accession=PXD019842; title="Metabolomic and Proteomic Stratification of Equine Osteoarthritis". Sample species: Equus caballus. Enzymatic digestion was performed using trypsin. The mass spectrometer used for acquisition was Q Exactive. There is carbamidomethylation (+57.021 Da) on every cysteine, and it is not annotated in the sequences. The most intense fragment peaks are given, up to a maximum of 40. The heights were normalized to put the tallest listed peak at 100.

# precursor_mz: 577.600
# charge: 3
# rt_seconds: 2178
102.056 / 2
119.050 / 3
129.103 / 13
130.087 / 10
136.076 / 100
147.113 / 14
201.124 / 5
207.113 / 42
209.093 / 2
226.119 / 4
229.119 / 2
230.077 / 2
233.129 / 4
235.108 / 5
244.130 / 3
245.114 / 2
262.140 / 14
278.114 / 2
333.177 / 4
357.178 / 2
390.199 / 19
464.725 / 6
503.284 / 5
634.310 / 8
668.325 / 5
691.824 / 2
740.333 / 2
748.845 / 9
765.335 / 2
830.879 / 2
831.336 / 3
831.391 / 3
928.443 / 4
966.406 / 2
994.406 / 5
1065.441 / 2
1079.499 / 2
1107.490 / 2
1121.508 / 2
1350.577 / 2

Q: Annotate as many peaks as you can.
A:
m/z 136.08: Y immonium
m/z 207.11: a2
m/z 390.20: y4
m/z 262.14: y2
m/z 147.11: y1
m/z 129.10: y1-H2O
m/z 130.09: y1-NH3
m/z 748.85: y13 2+
m/z 634.31: y11 2+
m/z 235.11: b2
m/z 503.28: y5
m/z 333.18: y3
m/z 244.13: y2-H2O
m/z 691.82: y12 2+
m/z 740.33: y13-NH3 2+
m/z 245.11: y2-NH3
m/z 1065.44: b9
m/z 278.11: int YN
m/z 230.08: int ND
m/z 357.18: int IGAD
m/z 102.06: E immonium

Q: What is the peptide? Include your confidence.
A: AYNDMREANYIGADK (prob. 99%)